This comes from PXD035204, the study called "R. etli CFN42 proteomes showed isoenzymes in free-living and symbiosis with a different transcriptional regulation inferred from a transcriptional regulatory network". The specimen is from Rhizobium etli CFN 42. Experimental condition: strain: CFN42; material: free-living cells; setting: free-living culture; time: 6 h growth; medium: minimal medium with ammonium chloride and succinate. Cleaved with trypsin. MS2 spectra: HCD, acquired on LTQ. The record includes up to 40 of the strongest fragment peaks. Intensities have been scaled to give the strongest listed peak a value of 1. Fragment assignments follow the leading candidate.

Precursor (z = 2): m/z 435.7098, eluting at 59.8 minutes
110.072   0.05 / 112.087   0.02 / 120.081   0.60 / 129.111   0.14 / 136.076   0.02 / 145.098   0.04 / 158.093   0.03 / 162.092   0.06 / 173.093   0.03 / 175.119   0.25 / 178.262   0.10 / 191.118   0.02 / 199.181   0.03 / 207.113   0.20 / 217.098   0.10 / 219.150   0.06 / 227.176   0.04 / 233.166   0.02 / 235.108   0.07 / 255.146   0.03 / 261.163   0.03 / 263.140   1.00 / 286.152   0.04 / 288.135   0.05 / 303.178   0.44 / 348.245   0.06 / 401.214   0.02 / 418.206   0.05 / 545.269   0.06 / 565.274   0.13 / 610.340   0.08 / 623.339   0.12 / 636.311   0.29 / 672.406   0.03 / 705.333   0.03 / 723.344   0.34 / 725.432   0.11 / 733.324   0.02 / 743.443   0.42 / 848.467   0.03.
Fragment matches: 175.119 [y(1) +R], 303.178 [y(2) +Q], 418.206 [y(3) +D], 565.274 [y(4) +F], 636.311 [y(5) +A], 723.344 [y(6) +S], 235.108 [b(2) +FS], 158.093 [y(1)-NH3], 286.152 [y(2)-NH3], 705.333 [y(6)-H2O], 217.098 [b(2)-H2O], 288.135 [b(3)-H2O], 207.113 [a(2)], 112.087 [immonium R-NH3], 120.081 [immonium F]
Rank 1: FSAFDQR
Probability correct: 99%
Elemental formula: C39H55N11O12
Calculated mass: 869.4032 Da
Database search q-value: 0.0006
Residues whose order the peaks leave open: none